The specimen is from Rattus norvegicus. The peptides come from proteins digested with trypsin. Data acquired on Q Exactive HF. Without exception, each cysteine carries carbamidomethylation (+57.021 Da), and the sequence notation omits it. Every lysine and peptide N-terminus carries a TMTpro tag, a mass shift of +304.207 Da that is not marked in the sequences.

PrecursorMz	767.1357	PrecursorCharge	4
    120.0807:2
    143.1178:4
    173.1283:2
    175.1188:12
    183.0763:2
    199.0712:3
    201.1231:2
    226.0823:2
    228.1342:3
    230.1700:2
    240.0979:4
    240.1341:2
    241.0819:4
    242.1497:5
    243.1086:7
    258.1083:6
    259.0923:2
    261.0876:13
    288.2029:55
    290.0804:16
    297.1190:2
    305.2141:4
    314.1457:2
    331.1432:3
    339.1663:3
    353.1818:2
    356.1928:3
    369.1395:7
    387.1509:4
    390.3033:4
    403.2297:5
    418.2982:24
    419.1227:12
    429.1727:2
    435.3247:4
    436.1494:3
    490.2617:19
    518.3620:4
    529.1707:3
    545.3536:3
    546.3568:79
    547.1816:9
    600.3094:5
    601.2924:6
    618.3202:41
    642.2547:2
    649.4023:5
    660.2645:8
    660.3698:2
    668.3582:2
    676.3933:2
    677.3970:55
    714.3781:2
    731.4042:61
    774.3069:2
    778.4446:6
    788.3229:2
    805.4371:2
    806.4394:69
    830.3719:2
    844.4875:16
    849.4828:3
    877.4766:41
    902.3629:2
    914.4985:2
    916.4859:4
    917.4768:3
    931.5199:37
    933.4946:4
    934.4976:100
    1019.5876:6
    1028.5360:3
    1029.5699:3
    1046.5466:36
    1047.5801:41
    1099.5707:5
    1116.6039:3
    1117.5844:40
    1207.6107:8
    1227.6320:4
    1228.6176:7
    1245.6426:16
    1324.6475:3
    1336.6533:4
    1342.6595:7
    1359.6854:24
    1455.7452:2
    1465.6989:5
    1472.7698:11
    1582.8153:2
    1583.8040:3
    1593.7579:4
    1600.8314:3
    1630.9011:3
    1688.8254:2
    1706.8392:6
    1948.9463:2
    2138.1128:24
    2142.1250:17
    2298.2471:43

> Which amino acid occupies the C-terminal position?
R = arginine.

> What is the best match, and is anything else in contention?
LQMEAGLCEEQLNQADSLLQSDIR
Match confidence: 99%
Could also be: none close

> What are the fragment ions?
173.13: int SL-CO | 175.12: y1 | 201.12: int SL | 228.13: int LN | 240.10: int EQ-H2O | 241.08: int EE-H2O | 242.15: int QL | 243.11: int NQ | 258.11: int EQ | 259.09: int EE | 288.20: y2 | 290.08: int CE | 305.21: whole tag | 314.15: int NQA | 331.14: int GLC | 356.19: int QLN | 369.14: int EEQ-H2O | 387.15: int EEQ | 390.30: a1 | 403.23: y3 | 418.30: b1 | 419.12: int CEE | 429.17: int NQAD | 490.26: y4 | 518.36: a2 | 546.36: b2 | 547.18: int CEEQ | 600.31: y5-H2O | 601.29: y5-NH3 | 618.32: y5 | 649.40: a3 | 660.37: b3-NH3 | 677.40: b3 | 714.38: y6-NH3 | 731.40: y6 | 778.44: a4 | 806.44: b4 | 844.49: y7 | 849.48: a5 | 877.48: b5 | 914.50: y8-NH3 | 916.49: b6-H2O | 917.48: b6-NH3 | 931.52: y8 | 934.50: b6 | 1019.59: a7 | 1028.54: y9-H2O | 1029.57: b7-H2O | 1046.55: y9 | 1047.58: b7 | 1099.57: y10-H2O | 1117.58: y10 | 1207.61: b8 | 1227.63: y11-H2O | 1228.62: y11-NH3 | 1245.64: y11 | 1336.65: b9 | 1342.66: y12-NH3 | 1359.69: y12 | 1455.75: y13-NH3 | 1465.70: b10 | 1472.77: y13 | 1582.82: y14-H2O | 1583.80: y14-NH3 | 1593.76: b11 | 1600.83: y14 | 1688.83: b12-H2O | 1706.84: b12 | 1948.95: b14

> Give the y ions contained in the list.
y1, y2, y3, y4, y5, y6, y7, y8, y9, y10, y11, y12, y13 and y14.